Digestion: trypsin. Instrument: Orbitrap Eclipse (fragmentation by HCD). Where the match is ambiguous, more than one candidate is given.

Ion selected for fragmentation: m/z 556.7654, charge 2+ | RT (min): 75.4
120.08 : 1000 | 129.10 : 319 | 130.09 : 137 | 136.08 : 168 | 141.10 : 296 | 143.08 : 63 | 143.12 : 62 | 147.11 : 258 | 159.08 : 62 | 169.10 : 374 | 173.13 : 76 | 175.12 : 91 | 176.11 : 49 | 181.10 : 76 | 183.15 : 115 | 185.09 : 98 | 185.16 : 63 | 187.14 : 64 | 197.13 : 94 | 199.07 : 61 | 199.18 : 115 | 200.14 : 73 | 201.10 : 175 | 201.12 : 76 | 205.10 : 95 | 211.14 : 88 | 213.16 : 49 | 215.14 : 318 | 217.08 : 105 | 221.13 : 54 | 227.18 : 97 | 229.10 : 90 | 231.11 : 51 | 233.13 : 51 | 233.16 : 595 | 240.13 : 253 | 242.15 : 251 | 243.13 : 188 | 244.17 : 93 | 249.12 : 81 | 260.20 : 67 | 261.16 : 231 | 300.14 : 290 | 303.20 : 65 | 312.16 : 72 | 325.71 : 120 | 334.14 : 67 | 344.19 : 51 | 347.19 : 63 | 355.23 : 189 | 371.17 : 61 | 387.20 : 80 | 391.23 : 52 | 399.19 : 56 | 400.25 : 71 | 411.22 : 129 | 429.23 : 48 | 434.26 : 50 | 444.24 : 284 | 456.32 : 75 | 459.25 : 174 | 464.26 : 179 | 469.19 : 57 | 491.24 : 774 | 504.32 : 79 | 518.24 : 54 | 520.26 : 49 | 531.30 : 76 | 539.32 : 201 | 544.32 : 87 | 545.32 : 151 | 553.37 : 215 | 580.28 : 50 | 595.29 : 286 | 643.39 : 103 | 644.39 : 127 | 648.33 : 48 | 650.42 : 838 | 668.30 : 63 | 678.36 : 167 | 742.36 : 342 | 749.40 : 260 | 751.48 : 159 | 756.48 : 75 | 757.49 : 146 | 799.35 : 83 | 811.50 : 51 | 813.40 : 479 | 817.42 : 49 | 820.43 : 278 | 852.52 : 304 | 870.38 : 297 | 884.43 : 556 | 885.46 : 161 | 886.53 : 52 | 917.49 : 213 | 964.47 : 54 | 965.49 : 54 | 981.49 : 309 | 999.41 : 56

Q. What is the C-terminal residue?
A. Lysine (K).

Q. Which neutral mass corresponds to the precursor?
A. The expression (m/z − 1.00728) × 2 evaluates to 1111.516 Da.

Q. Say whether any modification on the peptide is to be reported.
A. Yes: oxidation on M8.

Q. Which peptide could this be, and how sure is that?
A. MPAAFMGM[+15.9949]LK - 90%; alternatively MPAAFM[+15.9949]GMLK - 10%
The site of the modification is ambiguous.

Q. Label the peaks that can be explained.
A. Imm-F at 120.08, y1-H2O at 129.10, y1-NH3 at 130.09, y1 at 147.11, a2 at 201.10, b2 at 229.10, int. PAA at 240.13, y2 at 260.20, b3 at 300.14, b4 at 371.17, int. PAAF at 387.20, y4-CH4SO at 400.25, y9-CH4SO 2+ at 459.25, y4 at 464.26, y9 2+ at 491.24, b5 at 518.24, y5 at 595.29, y6-CH4SO at 678.36, y6 at 742.36, y7-CH4SO at 749.40, y7 at 813.40, y8-CH4SO at 820.43, y8 at 884.43, y9-CH4SO at 917.49, y9 at 981.49
Probably mixed in: LFTTPPPVIK (2+, m/z 556.84): b2 at 261.16, y4 at 456.32, y5 at 553.37, y6 at 650.42, y8 at 852.52